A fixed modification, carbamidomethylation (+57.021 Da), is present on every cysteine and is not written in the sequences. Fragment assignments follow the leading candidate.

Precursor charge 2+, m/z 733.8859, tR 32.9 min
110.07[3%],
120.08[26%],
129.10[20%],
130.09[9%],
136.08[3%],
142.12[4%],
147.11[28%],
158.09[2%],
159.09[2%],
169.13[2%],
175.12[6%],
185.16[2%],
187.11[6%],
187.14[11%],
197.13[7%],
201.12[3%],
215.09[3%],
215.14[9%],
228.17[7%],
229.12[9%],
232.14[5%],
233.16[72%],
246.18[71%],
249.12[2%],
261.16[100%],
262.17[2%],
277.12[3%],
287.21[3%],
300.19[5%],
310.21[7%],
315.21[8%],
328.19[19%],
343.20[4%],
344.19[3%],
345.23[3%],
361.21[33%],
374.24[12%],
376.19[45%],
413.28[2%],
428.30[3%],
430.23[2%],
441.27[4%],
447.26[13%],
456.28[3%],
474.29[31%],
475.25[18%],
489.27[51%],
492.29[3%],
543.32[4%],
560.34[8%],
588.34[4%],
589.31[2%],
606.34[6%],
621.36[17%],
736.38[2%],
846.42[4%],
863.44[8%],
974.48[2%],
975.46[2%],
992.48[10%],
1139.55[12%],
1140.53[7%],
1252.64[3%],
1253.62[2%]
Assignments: 175.12 [y(1)]; 232.14 [y(2)]; 345.23 [y(3)]; 492.29 [y(4)]; 606.34 [y(5)]; 863.44 [y(7)]; 992.48 [y(8)]; 1139.55 [y(9)]; 1252.64 [y(10)]; 215.14 [b(2)]; 975.46 [b(8)]; 158.09 [y(1)-NH3]; 589.31 [y(5)-NH3]; 846.42 [y(7)-NH3]; 974.48 [y(8)-H2O]; 197.13 [b(2)-H2O]; 310.21 [b(3)-H2O]; 187.14 [a(2)]; 120.08 [imm F]
Ranking: {"LTIFEQENFLGR": 0.99}
Mods: none; Monoisotopic mass: 1465.7565 Da; Precursor mass error: +0.5 ppm; Protein match: Beta-crystallin A4 (Cryba4, Q9JJV0); Residues: 107-118; Protein's organism: Mus musculus; Order not fixed by the main ion series: L1-T2, Q6-E7

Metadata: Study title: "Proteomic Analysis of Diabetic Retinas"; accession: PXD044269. The sample was sourced from Mus musculus. Sample conditions: strain: C57BL/6J; material: retina; extract: global proteome (no glycan enrichment). Enzymatic digestion was performed using trypsin. Instrument: LTQ Orbitrap Velos (fragmentation by HCD).